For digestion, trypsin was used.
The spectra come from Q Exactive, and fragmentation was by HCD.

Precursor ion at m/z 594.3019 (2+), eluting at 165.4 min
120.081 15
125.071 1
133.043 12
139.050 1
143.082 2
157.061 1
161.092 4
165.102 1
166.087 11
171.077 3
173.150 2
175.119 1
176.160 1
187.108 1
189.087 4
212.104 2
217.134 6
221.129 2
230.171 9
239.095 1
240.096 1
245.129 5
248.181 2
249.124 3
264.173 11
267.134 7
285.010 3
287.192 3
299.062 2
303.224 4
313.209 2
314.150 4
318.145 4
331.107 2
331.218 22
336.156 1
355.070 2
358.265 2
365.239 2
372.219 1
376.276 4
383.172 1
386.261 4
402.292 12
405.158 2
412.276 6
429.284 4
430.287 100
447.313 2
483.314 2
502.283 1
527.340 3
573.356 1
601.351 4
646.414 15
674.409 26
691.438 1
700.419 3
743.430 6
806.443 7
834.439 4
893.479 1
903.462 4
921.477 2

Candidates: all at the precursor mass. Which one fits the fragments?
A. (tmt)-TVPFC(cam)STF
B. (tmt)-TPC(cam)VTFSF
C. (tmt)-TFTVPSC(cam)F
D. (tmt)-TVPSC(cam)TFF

Answer: A, (tmt)-TVPFC(cam)STF. Count of matched b and y ions: 8 for A, 2 for B, 2 for C and 4 for D.

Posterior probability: 99%
Labelled peaks: immonium F at 120.081; immonium C(cam) at 133.043; int ST-CO at 161.092; y1 at 166.087; int ST-H2O at 171.077; int ST at 189.087; int PF-CO at 217.134; intact tag at 230.171; int PF at 245.129; y2-H2O at 249.124; y2 at 267.134; a1 at 303.224; b1 at 331.218; y3-H2O at 336.156; a2 at 402.292; int PFC(cam) at 405.158; b2-H2O at 412.276; b2 at 430.287; b3 at 527.340; a4 at 646.414; b4 at 674.409; a5 at 806.443; b5 at 834.439; a6 at 893.479; b6-H2O at 903.462; b6 at 921.477